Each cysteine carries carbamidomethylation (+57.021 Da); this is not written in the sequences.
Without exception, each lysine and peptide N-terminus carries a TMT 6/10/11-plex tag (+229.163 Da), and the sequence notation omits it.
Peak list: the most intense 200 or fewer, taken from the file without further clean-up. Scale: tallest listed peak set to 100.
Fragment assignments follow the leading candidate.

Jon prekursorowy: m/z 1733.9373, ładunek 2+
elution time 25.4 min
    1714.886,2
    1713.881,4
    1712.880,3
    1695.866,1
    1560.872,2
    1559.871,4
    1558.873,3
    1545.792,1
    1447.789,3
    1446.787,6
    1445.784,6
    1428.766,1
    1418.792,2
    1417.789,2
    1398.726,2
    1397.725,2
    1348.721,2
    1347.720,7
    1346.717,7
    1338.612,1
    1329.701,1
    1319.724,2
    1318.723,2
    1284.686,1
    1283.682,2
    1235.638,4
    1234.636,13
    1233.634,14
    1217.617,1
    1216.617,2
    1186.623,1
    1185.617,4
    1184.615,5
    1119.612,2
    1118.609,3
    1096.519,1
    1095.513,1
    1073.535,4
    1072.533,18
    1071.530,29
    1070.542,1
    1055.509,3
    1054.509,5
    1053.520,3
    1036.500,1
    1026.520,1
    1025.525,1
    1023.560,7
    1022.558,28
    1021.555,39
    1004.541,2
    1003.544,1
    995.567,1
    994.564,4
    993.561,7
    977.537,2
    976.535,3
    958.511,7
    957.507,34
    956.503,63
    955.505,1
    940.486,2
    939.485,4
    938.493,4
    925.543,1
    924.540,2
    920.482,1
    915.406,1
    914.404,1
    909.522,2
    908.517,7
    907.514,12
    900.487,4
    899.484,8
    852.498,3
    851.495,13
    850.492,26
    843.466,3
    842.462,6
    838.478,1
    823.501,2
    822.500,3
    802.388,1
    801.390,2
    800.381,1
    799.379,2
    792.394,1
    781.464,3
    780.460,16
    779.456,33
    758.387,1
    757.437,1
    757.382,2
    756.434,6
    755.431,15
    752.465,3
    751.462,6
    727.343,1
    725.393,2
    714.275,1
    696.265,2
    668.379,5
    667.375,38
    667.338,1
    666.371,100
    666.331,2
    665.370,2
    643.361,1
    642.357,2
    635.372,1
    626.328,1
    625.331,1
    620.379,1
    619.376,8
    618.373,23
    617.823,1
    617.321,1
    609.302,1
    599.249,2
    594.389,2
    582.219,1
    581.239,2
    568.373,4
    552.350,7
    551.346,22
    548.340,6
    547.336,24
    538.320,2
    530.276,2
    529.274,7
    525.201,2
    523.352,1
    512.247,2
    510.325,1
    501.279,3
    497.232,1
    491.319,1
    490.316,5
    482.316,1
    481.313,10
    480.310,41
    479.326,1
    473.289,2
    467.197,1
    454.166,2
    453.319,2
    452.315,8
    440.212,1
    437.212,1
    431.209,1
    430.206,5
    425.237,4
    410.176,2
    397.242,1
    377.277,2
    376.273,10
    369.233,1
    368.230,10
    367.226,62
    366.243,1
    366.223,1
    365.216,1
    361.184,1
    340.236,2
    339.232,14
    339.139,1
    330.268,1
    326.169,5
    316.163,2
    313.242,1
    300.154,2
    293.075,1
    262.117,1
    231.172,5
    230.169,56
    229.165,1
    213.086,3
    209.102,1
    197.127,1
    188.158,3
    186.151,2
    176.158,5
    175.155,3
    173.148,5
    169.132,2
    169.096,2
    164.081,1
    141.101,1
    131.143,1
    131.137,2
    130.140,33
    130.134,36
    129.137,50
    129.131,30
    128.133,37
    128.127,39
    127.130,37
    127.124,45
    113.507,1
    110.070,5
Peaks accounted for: 376.27 (y1 +K), 490.32 (y2 +N), 547.34 (y3 +G), 618.37 (y4 +A), 755.43 (y5 +H), 842.46 (y6 +S), 899.48 (y7 +G), 956.50 (y8 +G), 1071.53 (y9 +N(+0.98)), 1184.62 (y10 +I), 1283.68 (y11 +V), 1397.73 (y12 +N), 1712.88 (y15 +PAF), 367.23 (b1 +H), 480.31 (b2 +I), 551.35 (b3 +A), 666.37 (b4 +D), 779.46 (b5 +L), 850.49 (b6 +A), 907.51 (b7 +G), 1021.56 (b8 +N), 1118.61 (b9 +P), 1233.63 (b10 +D), 1346.72 (b11 +L), 1445.78 (b12 +V), 1558.87 (b13 +L), 473.29 (y2-NH3), 938.49 (y8-H2O), 939.49 (y8-NH3), 1053.52 (y9-H2O), 1054.51 (y9-NH3), 1695.87 (y15-NH3), 1003.54 (b8-H2O), 1216.62 (b10-NH3), 1329.70 (b11-NH3), 1428.77 (b12-NH3), 1347.72 (b25-H2O(2+)), 339.23 (a1), 452.32 (a2), 523.35 (a3), 751.46 (a5), 822.50 (a6), 993.56 (a8), 1318.72 (a11), 1417.79 (a12), 141.10 (int(PA-CO)), 169.10 (int(PA)), 169.13 (int(PV-CO)), 197.13 (int(PV)), 209.10 (int(HA)), 213.09 (int(PD)), 262.12 (int(FN)), 300.15 (int(IAD)), 316.16 (int(PAF)), 326.17 (int(PDL)), 339.14 (int(GGSH)), 361.18 (int(FNV)), 365.22 (int(PVPA)), 425.24 (int(PDLV)), 430.21 (int(PAFN)), 440.21 (int(NPDL)), 529.27 (int(PAFNV)), 538.32 (int(PDLVL)), 626.33 (int(PVPAFN)), 635.37 (int(PDLVLP)), 642.36 (int(PAFNVI)), 110.07 (immonium H), 230.17 (intact tag), 127.12 (tag reporter), 127.13 (tag reporter), 128.13 (tag reporter), 128.13 (tag reporter), 129.13 (tag reporter), 129.14 (tag reporter), 130.13 (tag reporter), 130.14 (tag reporter), 131.14 (tag reporter), 131.14 (tag reporter), 231.17 (intact tag iso1), 340.24 (a1 iso1), 368.23 (b1 iso1), 369.23 (b1 iso2), 377.28 (y1 iso1), 431.21 (int(PAFN) iso1), 453.32 (a2 iso1), 481.31 (b2 iso1), 482.32 (b2 iso2), 491.32 (y2 iso1), 530.28 (int(PAFNV) iso1), 548.34 (y3 iso1), 552.35 (b3 iso1), 619.38 (y4 iso1), 620.38 (y4 iso2), 643.36 (int(PAFNVI) iso1), 667.38 (b4 iso1), 668.38 (b4 iso2), 752.47 (a5 iso1), 756.43 (y5 iso1), 757.44 (y5 iso2), 780.46 (b5 iso1), 781.46 (b5 iso2), 823.50 (a6 iso1), 843.47 (y6 iso1), 851.50 (b6 iso1), 852.50 (b6 iso2), 900.49 (y7 iso1), 908.52 (b7 iso1), 909.52 (b7 iso2), 940.49 (y8-NH3 iso1), 957.51 (y8 iso1), 958.51 (y8 iso2), 994.56 (a8 iso1), 995.57 (a8 iso2), 1004.54 (b8-H2O iso1), 1022.56 (b8 iso1), 1023.56 (b8 iso2), 1055.51 (y9-NH3 iso1), 1072.53 (y9 iso1), 1073.54 (y9 iso2), 1119.61 (b9 iso1), 1185.62 (y10 iso1), 1186.62 (y10 iso2), 1217.62 (b10-NH3 iso1), 1234.64 (b10 iso1), 1235.64 (b10 iso2), 1284.69 (y11 iso1), 1319.72 (a11 iso1), 1398.73 (y12 iso1), 1418.79 (a12 iso1), 1446.79 (b12 iso1), 1447.79 (b12 iso2), 1559.87 (b13 iso1), 1560.87 (b13 iso2), 1713.88 (y15 iso1), 1714.89 (y15 iso2)
Sequences that fit:
  HIADLAGNPDLVLPVPAFNVIN(+0.98)GGSHAGNK | 99%
PTMs: deamidation on N22 | Elemental formula: C150[13C]8H250N40[15N]2O45 | Calculated monoisotopic mass: 3465.8774 Da | Precursor mass error: -5.0 ppm

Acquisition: Cleavage enzyme: trypsin. Tandem mass spectra were obtained by HCD.